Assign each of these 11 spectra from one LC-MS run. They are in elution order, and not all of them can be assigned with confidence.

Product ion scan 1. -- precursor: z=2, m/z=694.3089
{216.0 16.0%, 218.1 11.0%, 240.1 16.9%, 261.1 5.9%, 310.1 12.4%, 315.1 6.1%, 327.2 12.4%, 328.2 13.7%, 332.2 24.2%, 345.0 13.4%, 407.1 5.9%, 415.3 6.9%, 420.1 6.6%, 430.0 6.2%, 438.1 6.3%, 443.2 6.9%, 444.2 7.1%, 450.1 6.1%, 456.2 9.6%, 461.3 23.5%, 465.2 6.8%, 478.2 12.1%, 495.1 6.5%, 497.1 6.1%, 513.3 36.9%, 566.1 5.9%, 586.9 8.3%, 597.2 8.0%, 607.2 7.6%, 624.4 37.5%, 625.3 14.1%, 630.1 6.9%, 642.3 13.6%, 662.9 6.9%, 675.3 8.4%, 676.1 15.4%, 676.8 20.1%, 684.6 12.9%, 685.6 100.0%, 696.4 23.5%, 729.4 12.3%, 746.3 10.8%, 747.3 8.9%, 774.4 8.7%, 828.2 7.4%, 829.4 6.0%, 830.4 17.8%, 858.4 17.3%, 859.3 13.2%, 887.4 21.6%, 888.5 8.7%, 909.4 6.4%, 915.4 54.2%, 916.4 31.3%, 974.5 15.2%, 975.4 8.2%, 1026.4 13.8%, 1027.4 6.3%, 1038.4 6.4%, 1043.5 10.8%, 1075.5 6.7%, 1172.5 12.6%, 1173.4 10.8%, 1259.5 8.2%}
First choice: QSEQGYAYENAK [0.99]
Monoisotopic mass: 1386.6052 Da
Bond coverage: 9 of 11
Cleavage: one end was not made by the enzyme
Ion assignments:
m/z 216.0: b2
m/z 218.1: y2
m/z 315.1: y3-NH3
m/z 327.2: b3-H2O
m/z 328.2: b3-NH3
m/z 332.2: y3
m/z 345.0: b3
m/z 443.2: y4-H2O
m/z 444.2: y4-NH3
m/z 456.2: b4-NH3
m/z 461.3: y4
m/z 586.9: y10^2+
m/z 607.2: y5-NH3
m/z 624.4: y5
m/z 625.3: y5 iso1
m/z 675.3: b6-H2O
m/z 685.6: precursor-H2O^2+
m/z 746.3: b7-H2O
m/z 858.4: y7
m/z 909.4: b8-H2O
m/z 915.4: y8
m/z 916.4: y8 iso1
m/z 1026.4: y9-NH3
m/z 1027.4: y9-NH3 iso1
m/z 1038.4: b9-H2O
m/z 1043.5: y9
m/z 1172.5: y10
m/z 1173.4: y10 iso1
m/z 1259.5: y11

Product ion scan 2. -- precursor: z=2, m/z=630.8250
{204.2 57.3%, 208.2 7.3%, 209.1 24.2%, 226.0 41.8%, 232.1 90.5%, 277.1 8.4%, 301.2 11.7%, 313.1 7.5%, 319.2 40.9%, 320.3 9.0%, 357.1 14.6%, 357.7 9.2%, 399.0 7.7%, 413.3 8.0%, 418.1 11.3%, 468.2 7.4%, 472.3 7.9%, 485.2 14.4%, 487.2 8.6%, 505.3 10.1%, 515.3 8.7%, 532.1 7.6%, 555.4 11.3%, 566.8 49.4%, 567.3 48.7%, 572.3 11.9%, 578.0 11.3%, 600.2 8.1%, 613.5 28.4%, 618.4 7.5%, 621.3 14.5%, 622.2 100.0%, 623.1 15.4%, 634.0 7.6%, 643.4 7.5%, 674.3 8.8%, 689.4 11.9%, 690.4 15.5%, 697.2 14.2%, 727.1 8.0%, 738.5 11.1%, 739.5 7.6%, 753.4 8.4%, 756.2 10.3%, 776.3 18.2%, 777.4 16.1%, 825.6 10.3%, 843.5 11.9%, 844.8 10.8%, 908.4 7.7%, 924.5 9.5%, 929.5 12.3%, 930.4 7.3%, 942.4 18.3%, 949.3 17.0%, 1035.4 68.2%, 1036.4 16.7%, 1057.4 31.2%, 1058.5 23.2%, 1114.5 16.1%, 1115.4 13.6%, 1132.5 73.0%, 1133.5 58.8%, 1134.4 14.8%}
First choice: KPSGDSALSVDGK [0.99]
Monoisotopic mass: 1259.6357 Da
Bond coverage: 11 of 12
Cleavage: one end was not made by the enzyme
Ion assignments:
m/z 204.2: y2
m/z 208.2: b2-H2O
m/z 209.1: b2-NH3
m/z 226.0: b2
m/z 313.1: b3
m/z 319.2: y3
m/z 418.1: y4
m/z 468.2: b5-NH3
m/z 485.2: b5
m/z 487.2: y5-H2O
m/z 505.3: y5
m/z 566.8: y12^2+
m/z 572.3: b6
m/z 618.4: y6
m/z 622.2: precursor-H2O^2+
m/z 643.4: b7
m/z 689.4: y7
m/z 756.2: b8
m/z 776.3: y8
m/z 942.4: b10
m/z 1035.4: y11
m/z 1036.4: y11 iso1
m/z 1057.4: b11
m/z 1058.5: b11 iso1
m/z 1114.5: b12
m/z 1132.5: y12
m/z 1133.5: y12 iso1

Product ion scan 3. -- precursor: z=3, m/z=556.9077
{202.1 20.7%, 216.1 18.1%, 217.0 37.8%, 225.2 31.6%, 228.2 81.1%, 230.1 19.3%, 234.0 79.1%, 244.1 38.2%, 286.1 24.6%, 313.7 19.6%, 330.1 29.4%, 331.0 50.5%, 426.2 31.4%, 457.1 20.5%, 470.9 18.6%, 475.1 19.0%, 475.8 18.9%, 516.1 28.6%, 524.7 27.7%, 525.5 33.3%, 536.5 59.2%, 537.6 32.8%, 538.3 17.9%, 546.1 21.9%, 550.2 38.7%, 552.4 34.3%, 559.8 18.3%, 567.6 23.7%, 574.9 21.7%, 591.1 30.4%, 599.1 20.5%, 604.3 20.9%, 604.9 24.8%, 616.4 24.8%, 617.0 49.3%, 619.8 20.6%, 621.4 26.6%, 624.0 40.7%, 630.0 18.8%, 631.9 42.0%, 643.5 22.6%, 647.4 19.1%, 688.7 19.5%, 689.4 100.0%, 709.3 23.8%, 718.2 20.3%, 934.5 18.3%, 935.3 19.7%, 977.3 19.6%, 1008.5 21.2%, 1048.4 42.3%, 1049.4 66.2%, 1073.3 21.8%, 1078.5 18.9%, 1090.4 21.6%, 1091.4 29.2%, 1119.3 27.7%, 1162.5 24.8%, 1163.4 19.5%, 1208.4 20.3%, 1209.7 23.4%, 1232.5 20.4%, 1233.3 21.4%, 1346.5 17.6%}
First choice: QDNMMDLTVDETEK [0.35]
Ion assignments:
m/z 216.1: a2
m/z 244.1: b2
m/z 330.1: a3
m/z 475.1: b8^2+
m/z 524.7: b9^2+
m/z 525.5: y9^2+
m/z 591.1: y10^2+
m/z 604.3: y5-NH3
m/z 621.4: y5
m/z 718.2: b6-NH3
m/z 934.5: y8
m/z 1048.4: b9
m/z 1049.4: y9

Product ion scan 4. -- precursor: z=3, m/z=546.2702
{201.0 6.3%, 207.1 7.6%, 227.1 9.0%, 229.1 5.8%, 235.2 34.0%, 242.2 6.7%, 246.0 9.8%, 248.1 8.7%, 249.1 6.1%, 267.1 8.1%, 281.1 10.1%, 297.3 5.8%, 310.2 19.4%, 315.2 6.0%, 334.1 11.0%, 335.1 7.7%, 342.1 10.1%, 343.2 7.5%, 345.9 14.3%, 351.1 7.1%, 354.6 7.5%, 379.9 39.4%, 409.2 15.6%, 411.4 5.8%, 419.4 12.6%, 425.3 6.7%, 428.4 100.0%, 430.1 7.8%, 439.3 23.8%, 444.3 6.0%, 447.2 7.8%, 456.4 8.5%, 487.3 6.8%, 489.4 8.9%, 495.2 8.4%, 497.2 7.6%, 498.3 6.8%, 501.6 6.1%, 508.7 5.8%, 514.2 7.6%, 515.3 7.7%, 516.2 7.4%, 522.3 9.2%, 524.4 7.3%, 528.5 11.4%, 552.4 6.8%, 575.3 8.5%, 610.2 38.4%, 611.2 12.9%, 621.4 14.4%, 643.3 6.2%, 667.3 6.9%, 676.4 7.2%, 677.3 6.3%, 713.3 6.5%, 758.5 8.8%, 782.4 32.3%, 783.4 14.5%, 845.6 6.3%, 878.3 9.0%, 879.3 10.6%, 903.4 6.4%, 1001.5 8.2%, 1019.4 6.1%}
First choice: TAHEIDDPHVIKDF [0.99]
Monoisotopic mass: 1635.7893 Da
Bond coverage: 10 of 13
Cleavage: one end was not made by the enzyme
Ion assignments:
m/z 281.1: y2
m/z 310.2: b3
m/z 334.1: b6^2+
m/z 379.9: y6^2+
m/z 409.2: y3
m/z 419.4: y7-H2O^2+
m/z 428.4: y7^2+
m/z 439.3: b4
m/z 508.7: b9^2+
m/z 522.3: y4
m/z 524.4: a5
m/z 552.4: b5
m/z 621.4: y5
m/z 667.3: b6
m/z 758.5: y6
m/z 782.4: b7
m/z 783.4: b7 iso1
m/z 879.3: b8

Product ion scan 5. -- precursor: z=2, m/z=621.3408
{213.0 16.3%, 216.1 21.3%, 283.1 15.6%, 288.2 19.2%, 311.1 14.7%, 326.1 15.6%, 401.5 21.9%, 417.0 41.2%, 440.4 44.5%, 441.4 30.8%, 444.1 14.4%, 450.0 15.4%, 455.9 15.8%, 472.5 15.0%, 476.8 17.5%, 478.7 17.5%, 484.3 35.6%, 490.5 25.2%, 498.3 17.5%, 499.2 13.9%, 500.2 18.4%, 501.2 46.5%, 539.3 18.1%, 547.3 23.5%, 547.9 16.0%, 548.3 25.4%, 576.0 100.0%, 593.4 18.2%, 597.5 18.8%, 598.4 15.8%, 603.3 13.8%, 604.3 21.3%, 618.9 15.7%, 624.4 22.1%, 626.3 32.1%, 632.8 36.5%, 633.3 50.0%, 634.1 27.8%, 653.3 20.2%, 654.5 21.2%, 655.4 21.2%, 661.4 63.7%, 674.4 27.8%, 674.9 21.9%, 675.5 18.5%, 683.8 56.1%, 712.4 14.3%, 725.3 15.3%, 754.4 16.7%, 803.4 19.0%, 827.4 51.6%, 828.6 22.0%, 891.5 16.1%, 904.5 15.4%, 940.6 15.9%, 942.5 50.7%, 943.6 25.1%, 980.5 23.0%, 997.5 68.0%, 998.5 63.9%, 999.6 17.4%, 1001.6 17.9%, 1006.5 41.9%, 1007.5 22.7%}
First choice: NTGVKPDDIGIL [0.50]
Ion assignments:
m/z 216.1: b2
m/z 500.2: b5
m/z 597.5: b6
m/z 712.4: b7
m/z 827.4: b8
m/z 828.6: b8 iso1
m/z 940.6: b9
m/z 980.5: b10-NH3
m/z 997.5: b10

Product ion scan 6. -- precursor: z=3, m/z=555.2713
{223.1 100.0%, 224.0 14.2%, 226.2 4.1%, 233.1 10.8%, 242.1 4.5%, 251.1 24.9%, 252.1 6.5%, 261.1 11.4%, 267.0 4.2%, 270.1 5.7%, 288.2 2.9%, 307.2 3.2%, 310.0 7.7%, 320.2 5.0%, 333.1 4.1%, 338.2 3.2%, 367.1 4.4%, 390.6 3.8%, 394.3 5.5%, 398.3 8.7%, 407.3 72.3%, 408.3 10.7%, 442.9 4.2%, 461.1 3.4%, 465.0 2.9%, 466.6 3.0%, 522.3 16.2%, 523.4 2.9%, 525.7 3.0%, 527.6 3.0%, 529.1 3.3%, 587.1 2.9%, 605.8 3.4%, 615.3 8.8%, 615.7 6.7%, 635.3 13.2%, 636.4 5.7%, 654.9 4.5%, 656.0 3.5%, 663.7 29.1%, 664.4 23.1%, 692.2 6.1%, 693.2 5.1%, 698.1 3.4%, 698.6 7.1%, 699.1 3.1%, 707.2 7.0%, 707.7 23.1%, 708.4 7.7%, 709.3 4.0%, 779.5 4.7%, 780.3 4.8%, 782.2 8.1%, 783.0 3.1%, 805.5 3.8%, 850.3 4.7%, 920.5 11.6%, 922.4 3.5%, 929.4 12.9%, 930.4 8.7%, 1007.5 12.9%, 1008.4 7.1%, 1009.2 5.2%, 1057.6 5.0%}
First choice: SYSPGDKFFIDPYK [0.99]
Monoisotopic mass: 1662.7930 Da
Bond coverage: 8 of 13
Cleavage: one end was not made by the enzyme
Ion assignments:
m/z 223.1: a2
m/z 233.1: b2-H2O
m/z 251.1: b2
m/z 320.2: b3-H2O
m/z 338.2: b3
m/z 407.3: y3
m/z 408.3: y3 iso1
m/z 522.3: y4
m/z 523.4: y4 iso1
m/z 615.3: y10^2+
m/z 635.3: y5
m/z 636.4: y5 iso1
m/z 663.7: y11^2+
m/z 707.7: y12^2+
m/z 929.4: y7
m/z 930.4: y7 iso1
m/z 1057.6: y8

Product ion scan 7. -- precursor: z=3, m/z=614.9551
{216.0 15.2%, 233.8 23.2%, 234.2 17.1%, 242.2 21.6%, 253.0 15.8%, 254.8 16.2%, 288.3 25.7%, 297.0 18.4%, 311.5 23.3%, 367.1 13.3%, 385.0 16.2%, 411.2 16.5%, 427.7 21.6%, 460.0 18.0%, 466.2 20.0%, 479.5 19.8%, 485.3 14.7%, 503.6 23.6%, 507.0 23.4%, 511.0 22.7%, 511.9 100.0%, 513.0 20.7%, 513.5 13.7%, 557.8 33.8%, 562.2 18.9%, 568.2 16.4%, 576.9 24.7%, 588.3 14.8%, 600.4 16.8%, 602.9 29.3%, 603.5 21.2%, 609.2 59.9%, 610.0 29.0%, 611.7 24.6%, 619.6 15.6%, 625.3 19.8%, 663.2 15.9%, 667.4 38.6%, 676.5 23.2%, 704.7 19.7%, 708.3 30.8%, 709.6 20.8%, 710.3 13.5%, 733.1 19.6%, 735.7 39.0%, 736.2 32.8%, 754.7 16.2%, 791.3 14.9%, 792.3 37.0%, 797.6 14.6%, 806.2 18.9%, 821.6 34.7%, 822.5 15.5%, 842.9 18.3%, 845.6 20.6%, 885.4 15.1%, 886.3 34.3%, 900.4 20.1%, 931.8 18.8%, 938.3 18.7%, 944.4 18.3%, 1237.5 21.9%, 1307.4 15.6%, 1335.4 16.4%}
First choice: N[+0.9840]GSLHDFLHLSEEESK [0.98]
Monoisotopic mass: 1841.8432 Da
Bond coverage: 12 of 15
Ion assignments:
m/z 234.2: y2
m/z 411.2: y7^2+
m/z 511.9: b9^2+
m/z 557.8: y14^3+
m/z 568.2: b10^2+
m/z 576.9: y15^3+
m/z 602.9: b11-H2O^2+
m/z 609.2: precursor-H2O^3+
m/z 611.7: b11^2+
m/z 625.3: b6
m/z 667.4: y11^2+
m/z 676.5: b12^2+
m/z 708.3: y6
m/z 735.7: y12^2+
m/z 792.3: y13^2+
m/z 821.6: y7
m/z 822.5: y7 iso1
m/z 885.4: b8

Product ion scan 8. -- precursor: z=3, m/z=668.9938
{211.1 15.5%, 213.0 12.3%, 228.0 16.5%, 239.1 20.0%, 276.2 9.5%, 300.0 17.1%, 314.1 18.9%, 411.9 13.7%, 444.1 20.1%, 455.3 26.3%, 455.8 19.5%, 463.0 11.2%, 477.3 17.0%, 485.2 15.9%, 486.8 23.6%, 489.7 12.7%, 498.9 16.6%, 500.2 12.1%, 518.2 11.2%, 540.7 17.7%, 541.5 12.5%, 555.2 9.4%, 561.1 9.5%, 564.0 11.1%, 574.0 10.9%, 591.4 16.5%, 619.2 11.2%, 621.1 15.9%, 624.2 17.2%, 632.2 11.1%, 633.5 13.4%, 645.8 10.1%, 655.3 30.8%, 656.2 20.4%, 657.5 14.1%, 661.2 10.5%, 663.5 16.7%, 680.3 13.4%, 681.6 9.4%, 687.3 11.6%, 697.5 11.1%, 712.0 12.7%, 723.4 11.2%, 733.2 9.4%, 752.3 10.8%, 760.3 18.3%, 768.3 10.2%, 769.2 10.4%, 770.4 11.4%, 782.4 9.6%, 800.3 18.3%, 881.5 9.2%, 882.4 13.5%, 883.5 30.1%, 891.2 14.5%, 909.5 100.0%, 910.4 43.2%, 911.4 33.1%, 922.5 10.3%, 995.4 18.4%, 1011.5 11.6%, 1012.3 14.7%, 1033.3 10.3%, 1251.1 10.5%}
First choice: THVM[+15.9949]GILNLTPDSFSDGGK [0.99]
Monoisotopic mass: 2003.9622 Da
Bond coverage: 8 of 18
Ion assignments:
m/z 211.1: a2
m/z 239.1: b2
m/z 455.3: y9^2+
m/z 463.0: y5
m/z 485.2: b4
m/z 619.2: y12^2+
m/z 655.3: b6
m/z 680.3: y7-NH3
m/z 768.3: b7
m/z 882.4: b8
m/z 883.5: y17^2+
m/z 909.5: y9
m/z 910.4: y9 iso1
m/z 995.4: b9

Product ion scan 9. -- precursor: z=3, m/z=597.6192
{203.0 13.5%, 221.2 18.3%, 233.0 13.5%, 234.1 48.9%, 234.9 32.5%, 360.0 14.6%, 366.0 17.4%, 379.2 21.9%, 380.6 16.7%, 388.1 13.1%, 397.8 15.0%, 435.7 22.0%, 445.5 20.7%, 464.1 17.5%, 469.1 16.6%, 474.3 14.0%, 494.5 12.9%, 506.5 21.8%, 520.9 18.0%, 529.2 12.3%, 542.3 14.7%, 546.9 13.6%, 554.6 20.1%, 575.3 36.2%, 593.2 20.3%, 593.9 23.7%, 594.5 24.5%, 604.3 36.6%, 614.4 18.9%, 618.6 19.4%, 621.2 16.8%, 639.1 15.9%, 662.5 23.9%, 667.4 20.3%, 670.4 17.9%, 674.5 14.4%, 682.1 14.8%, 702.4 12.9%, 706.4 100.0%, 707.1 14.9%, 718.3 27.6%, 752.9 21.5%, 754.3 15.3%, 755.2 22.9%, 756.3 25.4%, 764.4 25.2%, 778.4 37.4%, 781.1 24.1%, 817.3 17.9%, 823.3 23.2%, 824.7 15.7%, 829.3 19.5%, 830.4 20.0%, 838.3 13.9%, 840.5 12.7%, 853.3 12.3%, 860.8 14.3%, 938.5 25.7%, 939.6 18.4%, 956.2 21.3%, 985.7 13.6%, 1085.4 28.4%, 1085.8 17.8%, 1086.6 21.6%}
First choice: ALPHGMTDDFIEMVSK [0.99]
Monoisotopic mass: 1789.8379 Da
Bond coverage: 8 of 15
Cleavage: one end was not made by the enzyme
Ion assignments:
m/z 234.1: y2
m/z 464.1: y4
m/z 542.3: y9^2+
m/z 575.3: y5-H2O
m/z 593.2: y5
m/z 706.4: y6
m/z 755.2: y13^2+
m/z 823.3: b8
m/z 853.3: y7
m/z 938.5: b9
m/z 939.6: b9 iso1
m/z 1085.4: b10

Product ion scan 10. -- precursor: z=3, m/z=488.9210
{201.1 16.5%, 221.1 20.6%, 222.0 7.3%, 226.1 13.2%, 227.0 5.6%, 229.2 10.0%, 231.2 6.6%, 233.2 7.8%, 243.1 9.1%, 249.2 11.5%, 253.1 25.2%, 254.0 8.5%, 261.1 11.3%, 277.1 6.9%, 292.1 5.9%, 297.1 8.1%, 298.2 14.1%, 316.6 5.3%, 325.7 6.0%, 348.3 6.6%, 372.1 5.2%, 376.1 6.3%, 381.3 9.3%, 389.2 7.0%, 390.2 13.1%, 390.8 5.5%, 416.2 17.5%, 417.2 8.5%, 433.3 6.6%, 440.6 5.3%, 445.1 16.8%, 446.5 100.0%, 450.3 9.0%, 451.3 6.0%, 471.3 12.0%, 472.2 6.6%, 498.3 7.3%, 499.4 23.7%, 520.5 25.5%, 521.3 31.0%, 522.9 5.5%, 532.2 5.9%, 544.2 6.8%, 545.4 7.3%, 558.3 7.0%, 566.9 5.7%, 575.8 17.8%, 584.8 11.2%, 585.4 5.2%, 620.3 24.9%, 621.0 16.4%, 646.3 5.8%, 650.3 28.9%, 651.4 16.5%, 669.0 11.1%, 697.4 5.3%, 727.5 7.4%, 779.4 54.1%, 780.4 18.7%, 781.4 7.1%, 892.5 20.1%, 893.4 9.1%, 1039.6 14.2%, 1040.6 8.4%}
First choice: AGPAEFIEEAFKR [0.99]
Monoisotopic mass: 1463.7409 Da
Bond coverage: 10 of 12
Cleavage: one end was not made by the enzyme
Ion assignments:
m/z 226.1: b3
m/z 297.1: b4
m/z 298.2: y7^3+
m/z 325.7: y5^2+
m/z 381.3: y6-H2O^2+
m/z 390.2: y6^2+
m/z 433.3: y3-NH3
m/z 446.5: y11^3+ or y7^2+
m/z 450.3: y3
m/z 499.4: b10-H2O^2+
m/z 520.5: y8^2+
m/z 521.3: y4
m/z 575.8: y9-H2O^2+
m/z 584.8: y9^2+
m/z 620.3: y10^2+
m/z 650.3: y5
m/z 669.0: y11^2+
m/z 697.4: y12^2+
m/z 779.4: y6
m/z 780.4: y6 iso1
m/z 892.5: y7
m/z 893.4: y7 iso1
m/z 1039.6: y8
m/z 1040.6: y8 iso1

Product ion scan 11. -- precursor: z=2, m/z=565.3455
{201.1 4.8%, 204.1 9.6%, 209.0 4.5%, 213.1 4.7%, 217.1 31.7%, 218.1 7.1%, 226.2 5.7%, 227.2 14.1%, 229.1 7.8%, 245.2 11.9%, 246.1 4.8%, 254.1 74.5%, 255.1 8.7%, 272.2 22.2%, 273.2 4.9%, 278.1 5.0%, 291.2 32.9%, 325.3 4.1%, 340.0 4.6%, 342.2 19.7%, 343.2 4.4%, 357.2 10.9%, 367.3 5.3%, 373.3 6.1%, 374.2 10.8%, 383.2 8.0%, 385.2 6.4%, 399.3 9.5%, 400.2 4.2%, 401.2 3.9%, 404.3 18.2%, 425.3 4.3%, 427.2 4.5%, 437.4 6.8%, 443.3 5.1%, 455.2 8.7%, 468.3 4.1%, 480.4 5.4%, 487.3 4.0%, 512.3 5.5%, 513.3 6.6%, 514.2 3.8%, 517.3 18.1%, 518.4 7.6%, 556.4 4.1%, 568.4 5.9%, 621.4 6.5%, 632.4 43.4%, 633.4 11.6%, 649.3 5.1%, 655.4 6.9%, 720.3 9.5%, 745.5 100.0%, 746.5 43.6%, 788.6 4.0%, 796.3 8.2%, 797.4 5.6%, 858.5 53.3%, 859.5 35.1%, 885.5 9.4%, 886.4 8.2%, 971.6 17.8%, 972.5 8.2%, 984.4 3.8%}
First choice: GTLLLDLLSGK [0.95]
Monoisotopic mass: 1128.6754 Da
Bond coverage: 8 of 10
Cleavage: one end was not made by the enzyme
Ion assignments:
m/z 204.1: y2
m/z 254.1: b3-H2O
m/z 272.2: b3
m/z 291.2: y3
m/z 357.2: a4
m/z 367.3: b4-H2O
m/z 373.3: y7^2+
m/z 385.2: b4
m/z 404.3: y4
m/z 480.4: b5-H2O
m/z 517.3: y5
m/z 518.4: y5 iso1
m/z 556.4: precursor-H2O^2+
m/z 632.4: y6
m/z 633.4: y6 iso1
m/z 745.5: y7
m/z 746.5: y7 iso1
m/z 858.5: y8
m/z 859.5: y8 iso1
m/z 971.6: y9
m/z 972.5: y9 iso1

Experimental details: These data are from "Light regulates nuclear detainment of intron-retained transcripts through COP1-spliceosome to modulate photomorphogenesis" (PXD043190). In terms of species, the sample is from Arabidopsis thaliana. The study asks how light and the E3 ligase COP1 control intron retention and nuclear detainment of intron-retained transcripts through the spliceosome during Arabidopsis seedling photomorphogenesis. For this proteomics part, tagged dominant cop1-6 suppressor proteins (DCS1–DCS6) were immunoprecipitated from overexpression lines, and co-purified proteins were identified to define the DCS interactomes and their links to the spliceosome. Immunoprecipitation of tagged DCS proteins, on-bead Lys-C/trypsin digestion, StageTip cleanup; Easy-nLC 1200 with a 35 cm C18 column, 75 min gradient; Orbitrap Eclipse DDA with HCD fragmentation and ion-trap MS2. The sample: genotype: DCS5 overexpression (YFP tag); treatment: immunoprecipitation bait DCS5 (YFP tag). Digestion enzyme: trypsin. Dissociation method: HCD. MS2 resolution: low (0.5 m/z tolerance).